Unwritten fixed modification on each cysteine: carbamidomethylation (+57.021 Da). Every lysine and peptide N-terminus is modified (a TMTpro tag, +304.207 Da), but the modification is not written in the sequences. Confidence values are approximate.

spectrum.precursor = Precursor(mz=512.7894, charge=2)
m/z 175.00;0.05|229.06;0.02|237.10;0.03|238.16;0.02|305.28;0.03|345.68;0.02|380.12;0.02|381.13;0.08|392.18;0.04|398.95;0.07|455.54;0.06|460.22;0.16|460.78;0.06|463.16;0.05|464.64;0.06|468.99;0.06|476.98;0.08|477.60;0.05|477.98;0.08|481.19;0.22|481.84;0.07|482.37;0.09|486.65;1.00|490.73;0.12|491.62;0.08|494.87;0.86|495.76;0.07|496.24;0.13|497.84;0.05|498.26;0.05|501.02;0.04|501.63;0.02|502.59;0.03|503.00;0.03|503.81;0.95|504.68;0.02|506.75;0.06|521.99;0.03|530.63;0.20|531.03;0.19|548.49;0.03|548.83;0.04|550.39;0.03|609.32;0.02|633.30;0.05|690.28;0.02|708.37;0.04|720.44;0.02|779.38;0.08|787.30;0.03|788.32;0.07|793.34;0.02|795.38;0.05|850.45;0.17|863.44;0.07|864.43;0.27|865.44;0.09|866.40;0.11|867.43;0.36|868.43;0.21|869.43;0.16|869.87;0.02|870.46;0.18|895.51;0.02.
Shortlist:
1. SSAGTAAR, 0.90
Elemental formula: C35[13C]7H74N12[15N]2O15
Theoretical neutral mass: 1023.5634 Da
Precursor error: +0.9 ppm
Matched intensity: 19%
Backbone bonds with an ion: 5 of 7
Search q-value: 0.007
Source protein: 23S rRNA (Guanosine-2'-O-)-methyltransferase rlmB (KY5_3729c, A0A291QB86)
Protein positions: 213-220
Protein's organism: Streptomyces formicae
Order not shown by the fragments: S2-A3, G4-T5
Peak labels: {"precursor-H2O++": 503.81, "b7": 850.45, "b6": 779.38, "y7": 633.30, "y1": 175.00, "b5": 708.37, "b1": 392.18, "b3": 550.39, "b5-H2O": 690.28}

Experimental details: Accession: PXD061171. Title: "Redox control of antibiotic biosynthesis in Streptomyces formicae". Sampled organism(s): Streptomyces formicae. The peptides result from digestion with trypsin. Acquisition: CID on Orbitrap Eclipse. Expect fragment mass errors of up to 0.5 m/z.